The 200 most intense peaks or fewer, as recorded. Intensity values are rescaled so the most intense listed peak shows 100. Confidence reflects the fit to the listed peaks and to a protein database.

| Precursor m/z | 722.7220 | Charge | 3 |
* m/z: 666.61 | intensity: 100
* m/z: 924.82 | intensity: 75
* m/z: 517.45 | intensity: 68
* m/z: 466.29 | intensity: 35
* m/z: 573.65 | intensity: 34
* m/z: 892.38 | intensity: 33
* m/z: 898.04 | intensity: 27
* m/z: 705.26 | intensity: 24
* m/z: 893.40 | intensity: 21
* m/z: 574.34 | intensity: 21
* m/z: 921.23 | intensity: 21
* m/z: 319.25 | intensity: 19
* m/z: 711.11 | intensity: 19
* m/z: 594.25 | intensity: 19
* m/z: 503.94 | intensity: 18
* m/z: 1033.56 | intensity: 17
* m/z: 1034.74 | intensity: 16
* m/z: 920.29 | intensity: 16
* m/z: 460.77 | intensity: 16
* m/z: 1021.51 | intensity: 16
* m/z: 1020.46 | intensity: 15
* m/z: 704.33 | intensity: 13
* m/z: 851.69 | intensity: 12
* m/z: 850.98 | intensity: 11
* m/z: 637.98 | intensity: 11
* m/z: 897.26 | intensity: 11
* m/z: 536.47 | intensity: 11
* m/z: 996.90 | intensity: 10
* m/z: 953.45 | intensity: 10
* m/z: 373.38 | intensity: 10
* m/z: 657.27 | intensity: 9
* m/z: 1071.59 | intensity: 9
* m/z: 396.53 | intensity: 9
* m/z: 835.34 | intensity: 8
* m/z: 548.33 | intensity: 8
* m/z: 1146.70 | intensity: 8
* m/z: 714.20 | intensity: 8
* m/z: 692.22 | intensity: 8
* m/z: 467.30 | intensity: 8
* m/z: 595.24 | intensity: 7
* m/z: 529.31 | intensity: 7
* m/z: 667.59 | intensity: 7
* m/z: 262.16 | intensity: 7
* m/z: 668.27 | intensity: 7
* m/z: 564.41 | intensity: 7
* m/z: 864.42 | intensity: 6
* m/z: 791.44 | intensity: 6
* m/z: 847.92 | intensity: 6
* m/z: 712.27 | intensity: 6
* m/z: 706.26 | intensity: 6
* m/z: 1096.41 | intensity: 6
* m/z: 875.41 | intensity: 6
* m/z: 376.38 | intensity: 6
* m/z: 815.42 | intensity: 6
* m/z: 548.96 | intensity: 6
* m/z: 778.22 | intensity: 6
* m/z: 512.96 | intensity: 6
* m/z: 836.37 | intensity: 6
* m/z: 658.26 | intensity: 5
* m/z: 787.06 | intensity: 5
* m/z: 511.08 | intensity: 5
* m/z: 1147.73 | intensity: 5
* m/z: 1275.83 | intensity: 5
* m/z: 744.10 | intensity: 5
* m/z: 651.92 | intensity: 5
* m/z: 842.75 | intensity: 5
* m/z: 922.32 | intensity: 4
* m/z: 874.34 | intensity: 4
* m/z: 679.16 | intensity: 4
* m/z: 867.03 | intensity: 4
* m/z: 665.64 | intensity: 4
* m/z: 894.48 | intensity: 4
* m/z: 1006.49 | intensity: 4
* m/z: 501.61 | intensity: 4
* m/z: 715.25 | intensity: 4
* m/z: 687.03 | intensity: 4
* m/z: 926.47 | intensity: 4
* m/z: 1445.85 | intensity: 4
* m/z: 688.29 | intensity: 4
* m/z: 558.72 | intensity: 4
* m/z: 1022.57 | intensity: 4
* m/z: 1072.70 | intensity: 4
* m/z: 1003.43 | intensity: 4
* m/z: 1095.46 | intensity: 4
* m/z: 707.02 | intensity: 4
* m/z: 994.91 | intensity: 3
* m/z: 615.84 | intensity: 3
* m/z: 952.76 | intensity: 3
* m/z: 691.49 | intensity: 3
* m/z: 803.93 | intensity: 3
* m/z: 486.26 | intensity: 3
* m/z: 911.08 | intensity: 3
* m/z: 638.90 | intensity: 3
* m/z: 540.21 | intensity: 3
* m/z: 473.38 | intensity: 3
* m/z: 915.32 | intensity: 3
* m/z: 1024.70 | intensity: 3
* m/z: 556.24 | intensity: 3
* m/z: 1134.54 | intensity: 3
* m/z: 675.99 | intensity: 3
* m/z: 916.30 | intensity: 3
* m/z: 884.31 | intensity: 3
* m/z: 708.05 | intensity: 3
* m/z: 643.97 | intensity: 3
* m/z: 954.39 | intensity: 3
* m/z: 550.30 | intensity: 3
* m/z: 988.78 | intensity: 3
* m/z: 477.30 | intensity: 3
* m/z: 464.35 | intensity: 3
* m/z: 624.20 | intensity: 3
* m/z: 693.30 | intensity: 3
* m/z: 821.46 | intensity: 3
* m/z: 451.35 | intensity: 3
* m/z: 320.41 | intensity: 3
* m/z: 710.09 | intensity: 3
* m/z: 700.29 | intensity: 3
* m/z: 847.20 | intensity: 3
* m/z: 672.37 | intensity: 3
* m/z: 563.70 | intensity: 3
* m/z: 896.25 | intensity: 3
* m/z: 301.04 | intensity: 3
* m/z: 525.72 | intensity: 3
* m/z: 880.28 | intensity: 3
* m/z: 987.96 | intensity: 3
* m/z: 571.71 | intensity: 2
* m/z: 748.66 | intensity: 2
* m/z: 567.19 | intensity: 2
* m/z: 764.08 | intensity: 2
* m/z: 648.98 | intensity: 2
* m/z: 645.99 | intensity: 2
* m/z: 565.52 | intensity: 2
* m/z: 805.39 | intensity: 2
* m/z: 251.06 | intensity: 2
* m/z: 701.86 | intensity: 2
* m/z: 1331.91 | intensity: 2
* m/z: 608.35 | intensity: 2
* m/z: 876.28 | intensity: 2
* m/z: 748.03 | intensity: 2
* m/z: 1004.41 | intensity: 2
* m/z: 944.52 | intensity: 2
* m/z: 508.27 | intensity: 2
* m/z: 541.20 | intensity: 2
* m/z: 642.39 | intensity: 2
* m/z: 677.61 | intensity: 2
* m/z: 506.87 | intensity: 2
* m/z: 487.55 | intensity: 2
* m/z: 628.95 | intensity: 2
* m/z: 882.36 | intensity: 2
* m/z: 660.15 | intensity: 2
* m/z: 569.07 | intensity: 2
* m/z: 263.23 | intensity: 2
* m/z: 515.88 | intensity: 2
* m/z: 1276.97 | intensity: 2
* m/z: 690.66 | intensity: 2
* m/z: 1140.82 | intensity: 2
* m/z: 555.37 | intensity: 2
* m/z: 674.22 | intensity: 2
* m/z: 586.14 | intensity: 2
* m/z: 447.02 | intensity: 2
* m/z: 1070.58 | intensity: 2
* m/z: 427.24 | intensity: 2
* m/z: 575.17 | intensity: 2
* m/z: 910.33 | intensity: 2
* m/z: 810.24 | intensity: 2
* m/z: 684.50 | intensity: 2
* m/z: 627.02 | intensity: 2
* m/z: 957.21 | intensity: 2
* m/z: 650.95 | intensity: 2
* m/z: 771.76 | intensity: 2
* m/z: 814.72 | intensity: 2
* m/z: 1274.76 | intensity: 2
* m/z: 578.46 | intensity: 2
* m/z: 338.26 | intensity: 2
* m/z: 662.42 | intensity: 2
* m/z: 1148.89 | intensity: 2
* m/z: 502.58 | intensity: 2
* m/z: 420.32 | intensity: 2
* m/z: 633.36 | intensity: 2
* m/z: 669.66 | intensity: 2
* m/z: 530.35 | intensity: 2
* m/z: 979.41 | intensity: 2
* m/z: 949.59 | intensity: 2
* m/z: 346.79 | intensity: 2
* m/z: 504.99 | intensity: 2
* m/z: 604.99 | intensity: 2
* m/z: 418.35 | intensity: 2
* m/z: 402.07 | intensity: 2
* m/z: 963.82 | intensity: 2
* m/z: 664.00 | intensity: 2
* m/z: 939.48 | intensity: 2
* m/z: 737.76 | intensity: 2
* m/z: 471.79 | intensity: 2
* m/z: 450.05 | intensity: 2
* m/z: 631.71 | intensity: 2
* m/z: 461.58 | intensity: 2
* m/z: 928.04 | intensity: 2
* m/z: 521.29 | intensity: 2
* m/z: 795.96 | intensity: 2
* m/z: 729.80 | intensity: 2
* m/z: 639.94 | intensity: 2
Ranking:
1. [TMT6plex]-NANYVEILQGLQQFGSR, probability 0.99
Modifications: a TMT 6/10/11-plex tag on the N-terminus
Molecular formula: C93[13C]4H153N26[15N]O29
Mass error: +0.4 ppm
Explained intensity: 49%
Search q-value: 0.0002
Organism: Paratrimastix pyriformis
Matched peaks: 262.16 y2, 319.25 y3, 460.77 b6++, 466.29 y4, 467.30 y4 iso1, 517.45 b7++, 529.31 b3, 530.35 b3 iso1, 573.65 b8++, 594.25 y5, 595.24 y5 iso1, 637.98 b9++, 657.27 b10-H2O++, 666.61 b10++, 692.22 b4, 693.30 b4 iso1, 704.33 y6-H2O, 705.26 y6-NH3, 706.26 y6-NH3 iso1, 791.44 b5, 835.34 y7, 836.37 y7 iso1, 850.98 b13++, 892.38 y8, 893.40 y8 iso1, 920.29 b6, 924.82 b14++, 953.45 b15++, 996.90 b16++, 1020.46 y9, 1033.56 b7, 1146.70 b8, 1147.73 b8 iso1

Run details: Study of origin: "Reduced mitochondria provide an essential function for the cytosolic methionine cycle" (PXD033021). Derived from Paratrimastix pyriformis. Conditions of this sample: material: cells; tmt channels: differential centrifugation subcellular fractions (LOPIT). The digesting enzyme was trypsin. Fragmentation: CID; instrument: Orbitrap Fusion. Fragment tolerance: 0.5 m/z.